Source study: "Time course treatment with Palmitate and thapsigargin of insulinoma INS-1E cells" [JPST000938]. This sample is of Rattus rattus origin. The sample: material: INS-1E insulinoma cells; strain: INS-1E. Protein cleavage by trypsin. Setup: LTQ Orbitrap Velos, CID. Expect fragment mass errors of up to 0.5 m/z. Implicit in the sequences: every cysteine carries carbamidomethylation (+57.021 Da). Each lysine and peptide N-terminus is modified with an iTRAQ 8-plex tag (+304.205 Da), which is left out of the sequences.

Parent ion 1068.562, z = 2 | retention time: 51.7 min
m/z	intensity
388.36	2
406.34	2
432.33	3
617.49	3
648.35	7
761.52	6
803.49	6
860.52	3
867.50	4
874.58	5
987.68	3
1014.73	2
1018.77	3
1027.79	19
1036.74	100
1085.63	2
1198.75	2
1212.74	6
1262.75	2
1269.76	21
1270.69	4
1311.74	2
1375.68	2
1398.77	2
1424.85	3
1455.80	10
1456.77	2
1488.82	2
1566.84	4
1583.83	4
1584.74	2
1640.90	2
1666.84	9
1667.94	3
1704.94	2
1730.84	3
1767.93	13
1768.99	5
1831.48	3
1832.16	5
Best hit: TM[+15.9949]QGEGPQLLLSEAVSR
Reliability: very strong, 99%
Could also be: none found
Modifications: oxidation on M2
Monoisotopic mass: 2135.1199 Da
Matched intensity: 34%
Backbone bonds with an ion: 11 of 16
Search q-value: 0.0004
Precursor neutral mass: 2135.109 Da
Interpreted peaks:
- y(4), 432.33
- y(6), 648.35
- y(7), 761.52
- y(8), 874.58
- y(9), 987.68
- y(11), 1212.74
- y(12), 1269.76
- y(13), 1398.77
- y(14), 1455.80
- y(15), 1583.83
- y(16), 1730.84
- b(1), 406.34
- b(5), 867.50
- b(9), 1262.75
- b(10), 1375.68
- b(11), 1488.82
- b(13), 1704.94
- y(15)-NH3, 1566.84
- y(12) 13C, 1270.69
- y(14) 13C, 1456.77
- y(15) 13C, 1584.74